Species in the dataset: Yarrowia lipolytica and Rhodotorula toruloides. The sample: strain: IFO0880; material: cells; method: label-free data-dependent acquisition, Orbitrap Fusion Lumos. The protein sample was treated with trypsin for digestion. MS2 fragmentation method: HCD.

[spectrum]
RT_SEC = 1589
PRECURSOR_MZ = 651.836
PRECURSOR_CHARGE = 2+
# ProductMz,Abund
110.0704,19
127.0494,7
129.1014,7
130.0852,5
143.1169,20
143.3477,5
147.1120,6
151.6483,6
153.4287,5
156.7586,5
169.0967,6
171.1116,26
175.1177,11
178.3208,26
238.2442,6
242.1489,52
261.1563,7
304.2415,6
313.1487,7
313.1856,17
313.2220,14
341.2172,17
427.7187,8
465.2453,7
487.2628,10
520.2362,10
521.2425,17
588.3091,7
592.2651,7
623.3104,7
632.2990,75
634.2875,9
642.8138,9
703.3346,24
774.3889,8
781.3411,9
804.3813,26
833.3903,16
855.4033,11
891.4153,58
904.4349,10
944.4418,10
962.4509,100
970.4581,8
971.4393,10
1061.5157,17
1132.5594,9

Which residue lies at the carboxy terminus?
Arginine (R).

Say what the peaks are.
a2 (143.1169), int AP (169.0967), b2 (171.1116), y1 (175.1177), b3 (242.1489), a4 (313.2220), b4 (341.2172), y6 (632.2990), y7 (703.3346), y8 (804.3813), y9 (891.4153), y10-H2O (944.4418), y10 (962.4509), y11 (1061.5157), y12 (1132.5594)

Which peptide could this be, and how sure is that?
AVAVASTAPGDTSR (99%)

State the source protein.
BY PROTMAP: gi|342319625|gb|EGU11572.1| Importin [Rhodotorula glutinis ATCC 204091] (FGENESH: predicted gene_6.146, A0A0K3CEL4, Rhodotorula toruloides), residues 316 to 329 (other genes whose proteins hold it: 3).